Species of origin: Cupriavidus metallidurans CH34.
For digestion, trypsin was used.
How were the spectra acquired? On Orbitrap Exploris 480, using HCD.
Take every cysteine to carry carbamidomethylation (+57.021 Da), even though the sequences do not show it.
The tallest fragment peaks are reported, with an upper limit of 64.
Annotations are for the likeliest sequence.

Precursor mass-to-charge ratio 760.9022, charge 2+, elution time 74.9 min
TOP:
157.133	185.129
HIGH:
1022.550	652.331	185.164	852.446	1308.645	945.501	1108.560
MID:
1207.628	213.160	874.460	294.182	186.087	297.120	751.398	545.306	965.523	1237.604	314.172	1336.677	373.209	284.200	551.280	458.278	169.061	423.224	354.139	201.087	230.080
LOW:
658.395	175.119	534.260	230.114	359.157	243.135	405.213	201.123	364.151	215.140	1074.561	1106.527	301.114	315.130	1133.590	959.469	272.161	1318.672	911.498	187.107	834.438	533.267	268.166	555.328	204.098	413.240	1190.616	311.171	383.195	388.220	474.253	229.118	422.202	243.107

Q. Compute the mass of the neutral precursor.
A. M = (m/z − 1.00728) × 2 = 1519.790 Da.

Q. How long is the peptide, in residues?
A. 14 amino acid residues.

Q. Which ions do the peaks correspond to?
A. y2 294.182; y3 423.224; y4 551.280; y5 652.331; y6 751.398; y7 852.446; y8 965.523; y9 1022.550; y11 1207.628; y12 1336.677; b2 185.129; b3 314.172; y3-H2O 405.213; y4-H2O 533.267; y4-NH3 534.260; y7-H2O 834.438; y10-NH3 1133.590; y11-NH3 1190.616; y12-H2O 1318.672; a2 157.133; internal GQ 186.087; internal TV 201.123; internal LT 215.140; internal TQ 230.114; internal GQG 243.107; internal LE 243.135; internal GLT 272.161; internal EGQ-H2O 297.120; internal EGQ 315.130; internal TQE 359.157

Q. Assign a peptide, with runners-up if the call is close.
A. ALEGQGLTVTQEFK - 99%